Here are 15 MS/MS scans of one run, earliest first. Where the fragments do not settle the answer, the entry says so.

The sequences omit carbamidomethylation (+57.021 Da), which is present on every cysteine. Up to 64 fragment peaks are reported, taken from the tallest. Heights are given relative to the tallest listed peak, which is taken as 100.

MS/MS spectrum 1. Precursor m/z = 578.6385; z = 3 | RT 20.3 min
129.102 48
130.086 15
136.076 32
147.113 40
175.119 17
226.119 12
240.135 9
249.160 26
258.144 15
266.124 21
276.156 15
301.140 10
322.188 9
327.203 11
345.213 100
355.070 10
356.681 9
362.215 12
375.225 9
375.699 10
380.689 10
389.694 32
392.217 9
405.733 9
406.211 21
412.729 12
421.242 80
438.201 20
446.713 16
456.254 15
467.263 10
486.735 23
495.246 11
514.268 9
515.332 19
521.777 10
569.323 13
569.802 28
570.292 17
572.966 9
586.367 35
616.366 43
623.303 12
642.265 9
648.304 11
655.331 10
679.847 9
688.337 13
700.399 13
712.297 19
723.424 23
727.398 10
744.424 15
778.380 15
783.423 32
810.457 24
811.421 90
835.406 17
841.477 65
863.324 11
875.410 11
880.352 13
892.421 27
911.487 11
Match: HQKPSAENPQGAIVEK isolated at M+1 - 0.99
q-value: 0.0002
Labelled peaks: {"129.102": "y1-H2O", "130.086": "y1-NH3", "147.113": "y1", "258.144": "y2-H2O", "266.124": "b2", "276.156": "y2", "375.225": "y3", "380.689": "b7-H2O 2+", "389.694": "b7 2+", "412.729": "y8-NH3 2+", "421.242": "y8 2+", "438.201": "b8-NH3 2+", "446.713": "b8 2+", "467.263": "internal PQGAI", "486.735": "b9-NH3 2+", "495.246": "b9 2+", "616.366": "y6", "623.303": "b12 2+", "679.847": "b13 2+", "727.398": "y7-NH3", "744.424": "y7", "778.380": "b7", "841.477": "y8", "875.410": "b8-NH3", "892.421": "b8"}

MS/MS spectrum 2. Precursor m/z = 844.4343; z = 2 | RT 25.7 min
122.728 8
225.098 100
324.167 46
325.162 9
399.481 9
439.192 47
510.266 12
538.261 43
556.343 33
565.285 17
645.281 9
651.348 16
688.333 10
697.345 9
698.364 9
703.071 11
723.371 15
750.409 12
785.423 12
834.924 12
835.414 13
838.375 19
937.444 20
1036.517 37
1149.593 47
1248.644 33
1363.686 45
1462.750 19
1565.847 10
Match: SHVDVIVVDSAHGHSK isolated at M+1 - 0.99
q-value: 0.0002
Labelled peaks: {"225.098": "b2", "324.167": "b3", "439.192": "b4", "510.266": "a5", "538.261": "b5", "565.285": "y5", "651.348": "b6", "723.371": "y14-NH3 2+", "750.409": "b7", "834.924": "precursor-H2O 2+", "835.414": "precursor-NH3 2+", "838.375": "y8", "937.444": "y9", "1036.517": "y10", "1149.593": "y11", "1363.686": "y13", "1462.750": "y14"}

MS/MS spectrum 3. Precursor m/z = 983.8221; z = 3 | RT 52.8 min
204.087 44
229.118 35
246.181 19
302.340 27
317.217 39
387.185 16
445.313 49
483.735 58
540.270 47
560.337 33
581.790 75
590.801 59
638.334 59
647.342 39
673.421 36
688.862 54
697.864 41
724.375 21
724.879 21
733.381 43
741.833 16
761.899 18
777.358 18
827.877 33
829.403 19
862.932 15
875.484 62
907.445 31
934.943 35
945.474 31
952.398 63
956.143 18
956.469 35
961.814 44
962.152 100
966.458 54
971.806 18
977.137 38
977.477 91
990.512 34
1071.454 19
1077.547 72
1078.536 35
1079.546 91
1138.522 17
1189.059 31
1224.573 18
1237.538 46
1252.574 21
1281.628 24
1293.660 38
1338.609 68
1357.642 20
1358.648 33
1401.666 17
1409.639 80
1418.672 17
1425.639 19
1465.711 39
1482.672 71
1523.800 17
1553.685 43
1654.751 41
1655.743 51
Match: DLGTGKEQHITITAGSNM(+15.99)SDSDIDKAVK isolated at M+2 - 0.99
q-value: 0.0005
Labelled peaks: {"229.118": "b2", "246.181": "y2", "317.217": "y3", "387.185": "b4", "445.313": "y4", "483.735": "b9 2+", "540.270": "b10 2+", "560.337": "y5", "581.790": "b11-H2O 2+", "590.801": "b11 2+", "638.334": "b12-H2O 2+", "647.342": "b12 2+", "673.421": "y6", "688.862": "b13-H2O 2+", "697.864": "b13 2+", "724.375": "b14-H2O 2+", "724.879": "b14-NH3 2+", "733.381": "b14 2+", "741.833": "y14 2+", "761.899": "b15 2+", "777.358": "y15 2+", "827.877": "y16 2+", "829.403": "b8", "875.484": "y8", "934.943": "y18 2+", "961.814": "precursor-CH4SO 3+", "962.152": "precursor-CH4SO 3+ 13C", "966.458": "b9", "977.137": "precursor-H2O 3+", "977.477": "precursor-NH3 3+", "990.512": "y9", "1077.547": "y10", "1079.546": "b10", "1224.573": "y11", "1293.660": "b12", "1338.609": "y12", "1418.672": "y14-CH4SO", "1425.639": "y13", "1482.672": "y14", "1553.685": "y15", "1654.751": "y16", "1655.743": "y16 13C"}

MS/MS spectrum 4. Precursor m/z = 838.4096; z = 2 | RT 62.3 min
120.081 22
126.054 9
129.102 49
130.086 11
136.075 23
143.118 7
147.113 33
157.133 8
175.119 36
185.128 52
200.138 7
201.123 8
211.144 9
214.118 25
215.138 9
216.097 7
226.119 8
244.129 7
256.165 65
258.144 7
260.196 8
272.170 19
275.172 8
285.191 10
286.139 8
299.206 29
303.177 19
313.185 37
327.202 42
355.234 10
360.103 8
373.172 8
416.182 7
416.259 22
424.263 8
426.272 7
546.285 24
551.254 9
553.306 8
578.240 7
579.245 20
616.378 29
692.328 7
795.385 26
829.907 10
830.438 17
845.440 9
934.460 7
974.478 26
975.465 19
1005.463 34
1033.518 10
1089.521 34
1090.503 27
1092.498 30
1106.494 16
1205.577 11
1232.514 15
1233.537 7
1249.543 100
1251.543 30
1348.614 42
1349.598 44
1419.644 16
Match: IAAAVCDENDSIIQR isolated at M+1 - 0.99
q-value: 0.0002
Labelled peaks: {"157.133": "a2", "175.119": "y1", "185.128": "b2", "201.123": "internal SI", "214.118": "internal AAA", "256.165": "b3", "299.206": "a4", "303.177": "y2", "313.185": "internal AAAV", "327.202": "b4", "355.234": "internal IIQ", "416.259": "y3", "426.272": "b5", "616.378": "y5", "845.440": "y7", "974.478": "y8", "1089.521": "y9", "1232.514": "y10-NH3", "1249.543": "y10", "1348.614": "y11", "1419.644": "y12"}

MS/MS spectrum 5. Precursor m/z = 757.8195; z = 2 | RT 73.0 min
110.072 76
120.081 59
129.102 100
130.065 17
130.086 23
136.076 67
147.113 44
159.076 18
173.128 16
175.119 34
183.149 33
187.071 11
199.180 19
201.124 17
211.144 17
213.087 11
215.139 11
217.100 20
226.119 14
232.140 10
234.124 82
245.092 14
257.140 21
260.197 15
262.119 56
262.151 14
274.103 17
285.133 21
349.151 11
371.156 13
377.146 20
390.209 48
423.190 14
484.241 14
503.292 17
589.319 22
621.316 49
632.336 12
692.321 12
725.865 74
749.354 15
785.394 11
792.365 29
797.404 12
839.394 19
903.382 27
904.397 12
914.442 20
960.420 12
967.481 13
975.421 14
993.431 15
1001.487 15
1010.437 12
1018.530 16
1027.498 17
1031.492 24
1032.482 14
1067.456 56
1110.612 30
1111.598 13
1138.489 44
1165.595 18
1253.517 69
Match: NFDAGW(+31.99)CEIGASR - 0.90
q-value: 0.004
Protein's organism: Homo sapiens
Labelled peaks: {"120.081": "immonium F", "175.119": "y1", "234.124": "a2", "245.092": "b2-NH3", "262.119": "b2", "262.151": "y2", "349.151": "a3", "377.146": "b3", "390.209": "y4", "503.292": "y5", "632.336": "y6", "792.365": "y7", "1010.437": "y8", "1067.456": "y9", "1138.489": "y10", "1253.517": "y11"}

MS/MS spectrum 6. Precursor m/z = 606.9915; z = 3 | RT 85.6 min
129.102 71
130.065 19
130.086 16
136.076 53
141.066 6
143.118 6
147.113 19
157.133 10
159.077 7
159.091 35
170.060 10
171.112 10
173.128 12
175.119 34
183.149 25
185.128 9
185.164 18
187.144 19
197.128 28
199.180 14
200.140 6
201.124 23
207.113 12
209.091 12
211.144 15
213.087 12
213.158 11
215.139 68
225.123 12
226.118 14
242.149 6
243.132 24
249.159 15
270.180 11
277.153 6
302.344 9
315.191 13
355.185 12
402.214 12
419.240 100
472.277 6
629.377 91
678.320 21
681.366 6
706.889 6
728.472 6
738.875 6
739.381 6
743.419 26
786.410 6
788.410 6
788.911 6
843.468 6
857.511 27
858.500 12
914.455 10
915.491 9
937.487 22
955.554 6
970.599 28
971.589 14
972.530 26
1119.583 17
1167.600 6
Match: ELVDNKFGTANPIPFR isolated at M+1 - 0.99
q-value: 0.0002
Labelled peaks: {"175.119": "y1", "215.139": "a2", "225.123": "b2-H2O", "243.132": "b2", "315.191": "y5 2+", "402.214": "y3-NH3", "419.240": "y3", "629.377": "y5", "681.366": "y12 2+", "738.875": "y13 2+", "739.381": "y13 2+ 13C", "743.419": "y6", "788.410": "y14 2+", "788.911": "y14 2+ 13C", "915.491": "y8", "972.530": "y9", "1119.583": "y10"}

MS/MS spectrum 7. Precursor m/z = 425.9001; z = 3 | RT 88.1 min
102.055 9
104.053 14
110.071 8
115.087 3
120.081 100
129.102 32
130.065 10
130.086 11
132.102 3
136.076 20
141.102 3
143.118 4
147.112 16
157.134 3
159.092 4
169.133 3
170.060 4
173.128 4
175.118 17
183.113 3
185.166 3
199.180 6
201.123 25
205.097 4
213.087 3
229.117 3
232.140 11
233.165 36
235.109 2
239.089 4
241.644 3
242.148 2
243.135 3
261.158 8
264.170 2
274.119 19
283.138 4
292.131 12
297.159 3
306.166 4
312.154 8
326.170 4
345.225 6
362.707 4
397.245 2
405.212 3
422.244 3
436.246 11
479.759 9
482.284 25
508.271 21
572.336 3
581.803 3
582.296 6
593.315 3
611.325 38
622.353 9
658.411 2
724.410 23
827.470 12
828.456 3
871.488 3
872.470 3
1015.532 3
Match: not identified

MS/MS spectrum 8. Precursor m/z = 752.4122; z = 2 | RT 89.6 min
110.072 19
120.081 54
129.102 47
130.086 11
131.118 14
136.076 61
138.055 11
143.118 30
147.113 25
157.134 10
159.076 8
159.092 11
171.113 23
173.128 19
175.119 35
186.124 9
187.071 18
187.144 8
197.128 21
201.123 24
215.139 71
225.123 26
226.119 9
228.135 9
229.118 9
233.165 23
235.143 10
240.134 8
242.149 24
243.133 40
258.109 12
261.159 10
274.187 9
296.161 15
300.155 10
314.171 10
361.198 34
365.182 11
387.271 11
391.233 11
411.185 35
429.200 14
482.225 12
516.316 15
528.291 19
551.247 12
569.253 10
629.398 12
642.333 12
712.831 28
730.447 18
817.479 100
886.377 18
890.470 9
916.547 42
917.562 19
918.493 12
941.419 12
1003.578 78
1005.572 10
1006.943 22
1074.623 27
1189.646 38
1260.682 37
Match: ELADASVSTIEIVR isolated at M+1 - 0.99
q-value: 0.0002
Labelled peaks: {"159.076": "internal AS", "175.119": "y1", "187.071": "internal AD", "215.139": "a2", "225.123": "b2-H2O", "243.133": "b2", "258.109": "internal ADA", "274.187": "y2", "296.161": "b3-H2O", "300.155": "internal LAD", "314.171": "b3", "387.271": "y3", "411.185": "b4-H2O", "429.200": "b4", "482.225": "b5-H2O", "516.316": "y4", "569.253": "b6-H2O", "629.398": "y5", "730.447": "y6", "817.479": "y7", "916.547": "y8", "1003.578": "y9", "1074.623": "y10", "1189.646": "y11", "1260.682": "y12"}

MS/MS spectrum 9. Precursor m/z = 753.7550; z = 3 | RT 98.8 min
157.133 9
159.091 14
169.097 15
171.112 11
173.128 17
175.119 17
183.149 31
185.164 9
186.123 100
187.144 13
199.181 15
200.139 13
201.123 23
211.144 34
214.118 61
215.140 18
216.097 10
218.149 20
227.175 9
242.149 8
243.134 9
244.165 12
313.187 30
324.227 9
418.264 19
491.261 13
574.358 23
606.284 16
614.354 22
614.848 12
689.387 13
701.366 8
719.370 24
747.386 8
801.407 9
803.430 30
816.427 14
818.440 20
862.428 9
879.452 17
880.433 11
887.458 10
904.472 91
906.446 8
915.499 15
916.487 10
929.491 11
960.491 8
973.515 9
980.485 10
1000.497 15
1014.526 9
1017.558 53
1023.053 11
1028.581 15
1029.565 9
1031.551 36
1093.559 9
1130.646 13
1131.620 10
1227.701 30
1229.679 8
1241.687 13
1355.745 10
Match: NVVLDKSFGAPLITNDGVSIAK isolated at M+1 - 0.99
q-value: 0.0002
Labelled peaks: {"169.097": "internal AP", "183.149": "internal PL-CO", "186.123": "a2", "187.144": "internal IT-CO", "199.181": "internal LI-CO", "200.139": "y2-H2O", "201.123": "y2-NH3", "211.144": "internal PL", "214.118": "b2", "215.140": "internal IT", "216.097": "internal TN", "218.149": "y2", "227.175": "internal LI", "313.187": "b3", "324.227": "internal PLI", "418.264": "y4", "574.358": "y6", "614.354": "y12 2+", "689.387": "y7", "803.430": "y8", "887.458": "y9-NH3", "904.472": "y9", "973.515": "y19 2+", "1014.526": "b10-NH3", "1017.558": "y10", "1023.053": "y20 2+", "1031.551": "b10", "1130.646": "y11", "1227.701": "y12", "1241.687": "b12", "1355.745": "y14"}

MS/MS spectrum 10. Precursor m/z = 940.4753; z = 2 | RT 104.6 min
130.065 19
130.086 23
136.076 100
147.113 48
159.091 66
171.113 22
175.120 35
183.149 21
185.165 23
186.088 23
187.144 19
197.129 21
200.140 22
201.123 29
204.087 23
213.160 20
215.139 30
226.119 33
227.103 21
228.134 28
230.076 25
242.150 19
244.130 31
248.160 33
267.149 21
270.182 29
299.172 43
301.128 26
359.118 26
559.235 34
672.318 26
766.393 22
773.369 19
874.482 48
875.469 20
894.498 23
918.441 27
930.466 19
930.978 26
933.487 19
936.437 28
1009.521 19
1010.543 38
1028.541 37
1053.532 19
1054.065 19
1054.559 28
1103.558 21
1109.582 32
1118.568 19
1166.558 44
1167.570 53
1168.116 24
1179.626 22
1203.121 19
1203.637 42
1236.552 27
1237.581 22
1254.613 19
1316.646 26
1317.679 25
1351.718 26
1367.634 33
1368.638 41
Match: unidentified

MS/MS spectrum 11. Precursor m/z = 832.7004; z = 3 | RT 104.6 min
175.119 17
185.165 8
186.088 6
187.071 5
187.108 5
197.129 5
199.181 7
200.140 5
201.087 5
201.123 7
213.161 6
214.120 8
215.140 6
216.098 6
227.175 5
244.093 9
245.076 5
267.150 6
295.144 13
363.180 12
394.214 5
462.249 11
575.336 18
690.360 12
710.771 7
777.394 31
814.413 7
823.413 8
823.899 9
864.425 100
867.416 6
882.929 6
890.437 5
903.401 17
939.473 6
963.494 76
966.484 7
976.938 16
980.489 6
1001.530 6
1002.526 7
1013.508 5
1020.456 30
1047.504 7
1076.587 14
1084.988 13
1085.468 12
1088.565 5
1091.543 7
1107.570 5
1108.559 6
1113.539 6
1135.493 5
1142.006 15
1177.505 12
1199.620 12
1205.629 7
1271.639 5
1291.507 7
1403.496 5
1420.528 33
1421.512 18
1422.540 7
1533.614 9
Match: AAANESFGYNEDEIVSSDIVGMR + a sodium ion in place of a proton (+21.982 Da) (site open) - 0.90
Labelled peaks: {"175.119": "y1", "185.165": "internal IV-CO", "186.088": "internal AN", "187.108": "internal VS", "213.161": "internal IV", "214.120": "b3", "216.098": "internal NE-CO", "244.093": "internal NE", "245.076": "internal DE", "363.180": "y3", "462.249": "y4", "575.336": "y5", "690.360": "y6", "777.394": "y7", "864.425": "y8", "903.401": "y16 2+", "963.494": "y9", "976.938": "y17 2+", "1020.456": "y18 2+", "1076.587": "y10", "1084.988": "y19 2+", "1142.006": "y20 2+", "1177.505": "y21 2+", "1205.629": "y11", "1291.507": "b12", "1403.496": "b13-NH3", "1420.528": "b13", "1533.614": "b14"}

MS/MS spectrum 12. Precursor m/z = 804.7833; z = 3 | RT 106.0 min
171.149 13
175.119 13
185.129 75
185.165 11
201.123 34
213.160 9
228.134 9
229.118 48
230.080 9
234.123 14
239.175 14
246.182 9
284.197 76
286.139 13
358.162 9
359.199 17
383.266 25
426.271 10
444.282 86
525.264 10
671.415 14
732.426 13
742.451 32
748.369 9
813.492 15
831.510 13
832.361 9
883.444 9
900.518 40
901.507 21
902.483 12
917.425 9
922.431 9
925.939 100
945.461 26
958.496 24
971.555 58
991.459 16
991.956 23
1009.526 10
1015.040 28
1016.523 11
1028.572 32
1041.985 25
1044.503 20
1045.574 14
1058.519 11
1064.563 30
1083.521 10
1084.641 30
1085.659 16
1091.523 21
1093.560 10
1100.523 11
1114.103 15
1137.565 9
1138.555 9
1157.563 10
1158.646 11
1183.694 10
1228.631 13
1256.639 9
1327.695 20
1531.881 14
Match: ALVVLNDMDEKVIASAANIPTVK isolated at M+1 - 0.99
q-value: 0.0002
Labelled peaks: {"185.129": "b2", "185.165": "internal LV-CO", "201.123": "internal TV", "213.160": "internal LV", "228.134": "internal LN", "230.080": "internal ND", "246.182": "y2", "284.197": "b3", "383.266": "b4", "426.271": "y4-H2O", "444.282": "y4", "671.415": "y6", "742.451": "y7", "813.492": "y8", "900.518": "y9", "958.496": "y18 2+", "971.555": "y10", "1015.040": "y19 2+", "1064.563": "y20 2+", "1083.521": "b10-NH3", "1084.641": "y11", "1100.523": "b10", "1114.103": "y21 2+", "1183.694": "y12", "1228.631": "b11", "1327.695": "b12"}

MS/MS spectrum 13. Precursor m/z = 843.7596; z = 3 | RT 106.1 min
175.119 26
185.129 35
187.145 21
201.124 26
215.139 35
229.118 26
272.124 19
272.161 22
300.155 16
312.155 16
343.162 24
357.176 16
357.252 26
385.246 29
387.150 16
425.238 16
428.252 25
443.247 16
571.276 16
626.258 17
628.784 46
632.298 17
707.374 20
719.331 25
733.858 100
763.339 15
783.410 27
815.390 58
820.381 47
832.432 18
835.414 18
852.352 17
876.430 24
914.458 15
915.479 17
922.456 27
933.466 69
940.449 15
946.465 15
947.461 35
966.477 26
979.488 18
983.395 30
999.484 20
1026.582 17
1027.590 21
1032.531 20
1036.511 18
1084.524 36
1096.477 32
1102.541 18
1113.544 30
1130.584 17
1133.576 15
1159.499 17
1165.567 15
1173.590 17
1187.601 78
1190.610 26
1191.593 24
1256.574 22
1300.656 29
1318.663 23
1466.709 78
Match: ALDGVDLTLYPGEVHALMGENGAGK isolated at M+2 - 0.99
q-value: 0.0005
Labelled peaks: {"185.129": "b2", "272.124": "internal DGV", "272.161": "a3", "300.155": "b3", "357.176": "b4", "387.150": "internal DGVD", "443.247": "internal DLTL", "571.276": "b6", "632.298": "y7", "733.858": "y15 2+", "763.339": "y8", "815.390": "y16 2+", "876.430": "y9", "922.456": "y18 2+", "947.461": "y10", "1036.511": "y20 2+", "1084.524": "y11", "1165.567": "y12-H2O", "1466.709": "y15"}

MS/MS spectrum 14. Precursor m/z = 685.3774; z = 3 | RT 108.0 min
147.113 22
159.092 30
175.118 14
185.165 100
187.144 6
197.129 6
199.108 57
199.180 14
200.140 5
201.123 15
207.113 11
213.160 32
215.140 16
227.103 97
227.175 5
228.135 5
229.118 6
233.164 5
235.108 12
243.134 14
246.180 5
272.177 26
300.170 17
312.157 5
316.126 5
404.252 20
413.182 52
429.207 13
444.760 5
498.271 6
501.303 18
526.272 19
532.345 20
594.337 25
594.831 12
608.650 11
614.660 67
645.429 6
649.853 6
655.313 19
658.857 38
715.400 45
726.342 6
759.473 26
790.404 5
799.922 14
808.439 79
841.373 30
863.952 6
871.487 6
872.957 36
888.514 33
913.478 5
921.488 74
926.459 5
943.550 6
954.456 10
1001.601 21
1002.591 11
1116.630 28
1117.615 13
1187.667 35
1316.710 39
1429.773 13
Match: unknown

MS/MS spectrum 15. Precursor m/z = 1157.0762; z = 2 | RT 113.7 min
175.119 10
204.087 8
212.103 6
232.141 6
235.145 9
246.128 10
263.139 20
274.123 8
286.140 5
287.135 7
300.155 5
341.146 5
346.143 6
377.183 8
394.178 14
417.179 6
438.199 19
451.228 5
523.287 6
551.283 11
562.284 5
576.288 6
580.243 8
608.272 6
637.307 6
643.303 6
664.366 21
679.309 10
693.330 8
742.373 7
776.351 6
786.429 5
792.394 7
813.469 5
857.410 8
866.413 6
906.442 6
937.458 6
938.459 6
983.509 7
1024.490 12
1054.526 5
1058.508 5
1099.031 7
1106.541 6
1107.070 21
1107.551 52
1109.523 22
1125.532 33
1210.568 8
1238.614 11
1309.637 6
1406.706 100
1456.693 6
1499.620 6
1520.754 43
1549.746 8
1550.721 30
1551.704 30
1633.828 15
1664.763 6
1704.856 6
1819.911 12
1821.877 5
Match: YVMVDALNPAITSATQWFER isolated at M+1 - 0.99
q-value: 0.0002
Labelled peaks: {"175.119": "y1", "212.103": "internal NP", "235.145": "a2", "263.139": "b2", "286.140": "internal VDA", "287.135": "y2-NH3", "300.155": "internal DAL", "346.143": "internal MVD", "394.178": "b3", "417.179": "internal MVDA", "451.228": "y3", "608.272": "b5", "637.307": "y4", "679.309": "b6", "792.394": "b7", "866.413": "y6", "906.442": "b8", "937.458": "y7", "938.459": "y7 13C", "1024.490": "y8", "1125.532": "y9", "1238.614": "y10", "1309.637": "y11", "1406.706": "y12", "1520.754": "y13", "1633.828": "y14", "1704.856": "y15", "1819.911": "y16"}

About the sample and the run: Proteins were subjected to digestion with trypsin.